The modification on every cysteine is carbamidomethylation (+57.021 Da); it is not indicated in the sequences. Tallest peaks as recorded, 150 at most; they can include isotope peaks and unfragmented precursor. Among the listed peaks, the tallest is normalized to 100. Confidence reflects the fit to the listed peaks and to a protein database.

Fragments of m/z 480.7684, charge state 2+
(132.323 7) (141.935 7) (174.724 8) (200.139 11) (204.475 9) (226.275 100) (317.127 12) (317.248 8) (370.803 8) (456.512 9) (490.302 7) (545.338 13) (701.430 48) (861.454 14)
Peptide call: VCGVLAVSR
Probability: 99%
PTMs: only the fixed ones
Formula: C40H73N13O12S
Monoisotopic mass: 959.5222 Da
Mass error: +0.0 ppm
Explained intensity: 33%
Bonds covered: 4 of 8
Protein: protein-serine/threonine phosphatase (CHLRE_04g218150v5, A0A2K3DU16)
Neutral mass: 959.522 Da
Residues the ladder does not order: L5-R9
Fragment ions: 701.43 [y7], 861.45 [y8], 545.34 [y5], 317.13 [b3]

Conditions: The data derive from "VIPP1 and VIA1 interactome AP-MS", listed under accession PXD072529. Species in the dataset: Synechocystis sp. PCC 6803 and Chlamydomonas reinhardtii. Proteins were proteolysed with trypsin. Fragmentation was carried out by HCD.